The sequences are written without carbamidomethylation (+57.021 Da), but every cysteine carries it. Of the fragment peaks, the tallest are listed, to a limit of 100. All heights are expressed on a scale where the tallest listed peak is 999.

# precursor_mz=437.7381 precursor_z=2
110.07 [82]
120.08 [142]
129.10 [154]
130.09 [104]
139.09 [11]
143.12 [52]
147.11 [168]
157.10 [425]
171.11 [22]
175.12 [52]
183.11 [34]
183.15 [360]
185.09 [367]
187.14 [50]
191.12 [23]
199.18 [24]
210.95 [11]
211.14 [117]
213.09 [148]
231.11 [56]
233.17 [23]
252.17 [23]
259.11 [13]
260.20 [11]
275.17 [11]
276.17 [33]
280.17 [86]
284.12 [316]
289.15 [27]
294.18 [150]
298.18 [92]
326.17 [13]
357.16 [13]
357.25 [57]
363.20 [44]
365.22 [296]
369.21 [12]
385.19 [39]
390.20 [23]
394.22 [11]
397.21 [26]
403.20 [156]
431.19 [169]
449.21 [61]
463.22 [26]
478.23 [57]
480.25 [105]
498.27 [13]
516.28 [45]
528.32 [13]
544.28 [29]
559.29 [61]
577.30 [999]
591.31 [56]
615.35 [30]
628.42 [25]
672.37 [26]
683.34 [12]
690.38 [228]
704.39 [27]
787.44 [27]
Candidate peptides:
#1 SPLPDAFK	99%
Mods: none; Calculated monoisotopic mass: 873.4596 Da; Explained intensity: 79%; Species: Homo sapiens
Peak annotations: 120.08 -> imm. F; 129.10 -> y1-H2O; 130.09 -> y1-NH3; 147.11 -> y1; 157.10 -> a2; 183.15 -> int(PL-CO); 185.09 -> b2; 211.14 -> int(PL); 213.09 -> int(PD); 276.17 -> y2-H2O; 280.17 -> b3-H2O; 284.12 -> int(PDA); 289.15 -> y5^2+; 294.18 -> y2; 298.18 -> b3; 326.17 -> int(LPD); 365.22 -> y3; 394.22 -> y7^2+; 397.21 -> int(LPDA); 431.19 -> int(PDAF); 463.22 -> y4-NH3; 480.25 -> y4; 559.29 -> y5-H2O; 577.30 -> y5; 672.37 -> y6-H2O; 690.38 -> y6; 787.44 -> y7

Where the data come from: Material from Homo sapiens was analysed. The method of fragmentation was HCD.